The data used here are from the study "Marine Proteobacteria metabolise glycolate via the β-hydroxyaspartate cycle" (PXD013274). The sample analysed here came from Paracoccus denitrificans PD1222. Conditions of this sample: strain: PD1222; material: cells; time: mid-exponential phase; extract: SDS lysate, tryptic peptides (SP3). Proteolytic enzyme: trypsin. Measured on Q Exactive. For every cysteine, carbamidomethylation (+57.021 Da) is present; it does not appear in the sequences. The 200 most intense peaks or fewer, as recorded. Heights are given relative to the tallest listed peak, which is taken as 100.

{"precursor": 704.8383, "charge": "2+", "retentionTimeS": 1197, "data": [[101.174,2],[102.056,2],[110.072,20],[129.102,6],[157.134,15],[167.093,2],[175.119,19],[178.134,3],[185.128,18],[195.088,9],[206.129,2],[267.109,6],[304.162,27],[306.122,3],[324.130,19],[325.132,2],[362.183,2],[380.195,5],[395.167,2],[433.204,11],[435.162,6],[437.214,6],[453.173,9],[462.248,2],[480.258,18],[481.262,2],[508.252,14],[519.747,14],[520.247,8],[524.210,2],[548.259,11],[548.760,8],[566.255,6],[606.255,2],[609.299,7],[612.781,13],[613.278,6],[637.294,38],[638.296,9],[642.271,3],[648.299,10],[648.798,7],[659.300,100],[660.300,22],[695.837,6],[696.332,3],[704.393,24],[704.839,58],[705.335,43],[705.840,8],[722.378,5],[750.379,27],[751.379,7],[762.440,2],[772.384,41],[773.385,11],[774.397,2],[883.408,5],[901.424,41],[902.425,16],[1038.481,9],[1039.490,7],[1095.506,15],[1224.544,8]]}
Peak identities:
* 175.119 = y1+ +R
* 304.162 = y2+ +E
* 433.204 = y3+ +E
* 659.300 = y5+ +PE
* 772.384 = y6+ +I
* 901.424 = y7+ +E
* 1038.481 = y8+ +H
* 519.747 = y8++
* 1095.506 = y9+ +G
* 548.259 = y9++
* 1224.544 = y10+ +E
* 612.781 = y10++
* 648.299 = y11++ +A
* 185.128 = b2+ +LA
* 508.252 = b5+ +EGH
* 637.294 = b6+ +E
* 750.379 = b7+ +I
* 642.271 = y5-NH3+
* 157.134 = a2+
* 480.258 = a5+
* 609.299 = a6+
* 695.837 = precursor-H2O++
* 704.839 = precursor++
* 167.093 = int(GH-CO)
* 195.088 = int(GH)
* 267.109 = int(HE)
* 306.122 = int(EGH-H2O)
* 324.130 = int(EGH)
* 362.183 = int(HEI-H2O)
* 380.195 = int(HEI)
* 395.167 = int(AEGH)
* 437.214 = int(GHEI)
* 453.173 = int(EGHE)
* 102.056 = immonium E
* 110.072 = immonium H
* 325.132 = int(EGH) isotope
* 481.262 = a5+ isotope
* 520.247 = y8++ isotope
* 548.760 = y9++ isotope
* 613.278 = y10++ isotope
* 638.296 = b6+ isotope
* 648.798 = y11++ isotope
* 660.300 = y5+ isotope
* 705.335 = precursor++ isotope
* 705.840 = precursor++ 2nd isotope
* 751.379 = b7+ isotope
* 773.385 = y6+ isotope
* 902.425 = y7+ isotope
* 1039.490 = y8+ isotope
Match: LAEGHEIPEEER (very strong)
Mods: none
Matched intensity: 91%
Protein match: Type II secretory pathway, component PulF (Pden_2511, A1B504)
Residues the ladder does not order: P8-E9